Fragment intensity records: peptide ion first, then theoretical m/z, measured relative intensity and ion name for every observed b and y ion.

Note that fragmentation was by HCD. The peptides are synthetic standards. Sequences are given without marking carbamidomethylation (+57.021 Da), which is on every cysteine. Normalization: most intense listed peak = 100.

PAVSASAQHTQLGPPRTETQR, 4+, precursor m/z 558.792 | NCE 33
BEGIN PEAKS
{169.097, 83.1} b(2)
{175.119, 11.6} y(1)
{268.166, 15.1} b(3)
{355.198, 5.6} b(4)
{404.225, 3.8} y(3)
{425.214, 3.1} b(9)^2
{492.765, 9.2} y(8)^2
{507.602, 18.6} y(13)^3
{513.267, 4.2} b(6)
{521.275, 16.5} y(9)^2
{533.268, 3.8} y(4)
{550.289, 10.1} y(14)^3
{573.968, 9.3} y(15)^3
{577.817, 11.7} y(10)^2
{584.304, 4.0} b(7)
{602.978, 34.7} y(16)^3
{626.657, 31.1} y(17)^3
{641.847, 21.0} y(11)^2
{655.668, 100.0} y(18)^3
{688.691, 65.5} y(19)^3
{692.371, 48.9} y(12)^2
{712.362, 39.5} b(8)
{712.370, 39.5} y(20)^3
{760.900, 51.5} y(13)^2
{824.929, 25.8} y(14)^2
{860.448, 15.0} y(15)^2
{903.964, 20.0} y(16)^2
{939.482, 8.5} y(17)^2
{982.998, 17.0} y(18)^2
END PEAKS

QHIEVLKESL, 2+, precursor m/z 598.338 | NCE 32
BEGIN PEAKS
{110.071, 21.3} imm. H
{132.102, 46.1} y(1)
{219.134, 65.4} y(2)
{266.125, 61.5} b(2)
{348.177, 11.1} y(3)
{379.209, 46.4} b(3)
{476.271, 100.0} y(4)
{489.274, 3.8} b(8)^2
{508.251, 14.3} b(4)
{532.790, 23.0} b(9)^2
{534.308, 36.3} y(9)^2
{607.320, 30.4} b(5)
{688.424, 29.4} y(6)
{720.404, 35.1} b(6)
{817.467, 52.9} y(7)
{930.551, 48.3} y(8)
{977.541, 2.9} b(8)
{1064.573, 3.7} b(9)
END PEAKS

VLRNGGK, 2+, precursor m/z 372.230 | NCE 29
BEGIN PEAKS
{147.113, 71.6} y(1)
{204.134, 6.6} y(2)
{322.696, 24.5} y(6)^2
{531.300, 52.2} y(5)
{597.347, 52.7} b(6)
{644.384, 100.0} y(6)
END PEAKS

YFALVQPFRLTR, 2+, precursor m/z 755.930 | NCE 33
BEGIN PEAKS
{175.119, 61.5} y(1)
{276.167, 8.5} y(2)
{311.139, 64.5} b(2)
{382.176, 100.0} b(3)
{389.251, 7.2} y(3)
{395.240, 6.9} y(6)^2
{459.269, 7.1} y(7)^2
{495.260, 26.3} b(4)
{508.804, 9.1} y(8)^2
{565.346, 16.2} y(9)^2
{594.329, 11.8} b(5)
{600.864, 27.2} y(10)^2
{674.398, 14.0} y(11)^2
{722.387, 5.3} b(6)
{789.473, 29.8} y(6)
{917.532, 19.0} y(7)
{1016.600, 15.0} y(8)
{1122.609, 4.5} b(9)
{1200.721, 9.0} y(10)
{1235.693, 4.1} b(10)
{1336.741, 22.9} b(11)
END PEAKS

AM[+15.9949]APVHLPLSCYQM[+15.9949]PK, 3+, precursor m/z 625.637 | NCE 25
BEGIN PEAKS
{219.080, 22.0} b(2)
{244.166, 4.3} y(2)
{290.117, 11.2} b(3)
{312.152, 9.8} b(6)^2
{341.665, 1.3} y(5)^2
{368.694, 8.6} b(7)^2
{391.201, 1.6} y(3)
{417.221, 7.2} b(8)^2
{421.680, 7.8} y(6)^2
{465.196, 3.9} y(7)^2
{473.763, 4.7} b(9)^2
{517.279, 3.3} b(10)^2
{519.260, 5.8} y(4)
{570.265, 32.8} y(9)^2
{597.294, 3.8} b(11)^2
{623.297, 5.4} b(6)
{626.807, 6.7} y(10)^2
{682.323, 14.0} y(5)
{695.336, 9.2} y(11)^2
{736.381, 13.7} b(7)
{744.871, 2.0} y(12)^2
{793.397, 49.9} y(13)^2
{828.915, 100.0} y(14)^2
{842.354, 9.1} y(6)
{902.433, 1.7} y(15)^2
{929.386, 19.0} y(7)
{946.518, 6.5} b(9)
{1033.550, 1.3} b(10)
{1042.470, 4.6} y(8)
{1139.522, 32.6} y(9)
{1193.581, 1.1} b(11)
{1252.606, 4.4} y(10)
END PEAKS

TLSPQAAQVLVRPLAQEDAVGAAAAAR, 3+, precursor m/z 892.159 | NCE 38
BEGIN PEAKS
{175.119, 54.2} y(1)
{215.139, 66.7} b(2)
{246.156, 5.2} y(2)
{302.171, 17.2} b(3)
{317.193, 7.5} y(3)
{388.230, 9.2} y(4)
{459.267, 11.3} y(5)
{530.305, 9.1} y(6)
{587.326, 49.0} y(7)
{598.320, 2.3} b(6)
{669.357, 2.9} b(7)
{686.394, 22.1} y(8)
{705.870, 4.3} y(15)^2
{757.432, 100.0} y(9)
{783.921, 26.5} y(16)^2
{833.455, 22.6} y(17)^2
{872.458, 23.5} y(10)
{889.997, 58.2} y(18)^2
{939.531, 55.3} y(19)^2
{995.042, 18.7} b(19)^2
{1001.501, 13.1} y(11)
{1003.561, 58.3} y(20)^2
{1039.079, 87.5} y(21)^2
{1074.598, 99.7} y(22)^2
{1129.560, 10.4} y(12)
{1138.627, 28.7} y(23)^2
{1144.124, 3.7} b(23)^2
{1187.153, 50.8} y(24)^2
{1200.597, 11.7} y(13)
{1230.670, 22.7} y(25)^2
{1250.680, 6.2} b(26)^2
{1313.681, 3.3} y(14)
{1410.734, 50.2} y(15)
END PEAKS

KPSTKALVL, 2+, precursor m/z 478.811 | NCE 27
BEGIN PEAKS
{132.102, 12.4} y(1)
{226.155, 11.5} b(2)
{231.170, 22.3} y(2)
{363.729, 15.1} b(7)^2
{413.263, 100.0} b(8)^2
{414.235, 8.7} b(4)
{414.763, 26.6} y(8)^2
{542.330, 3.5} b(5)
{613.367, 10.7} b(6)
{726.451, 29.3} b(7)
{731.466, 17.3} y(7)
{825.519, 13.0} b(8)
{828.519, 60.1} y(8)
END PEAKS

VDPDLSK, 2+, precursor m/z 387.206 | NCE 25
BEGIN PEAKS
{147.113, 7.6} y(1)
{215.103, 37.4} b(2)
{234.145, 8.5} y(2)
{280.158, 42.0} y(5)^2
{337.671, 0.8} y(6)^2
{347.229, 11.8} y(3)
{462.256, 6.7} y(4)
{559.309, 100.0} y(5)
{674.336, 18.3} y(6)
END PEAKS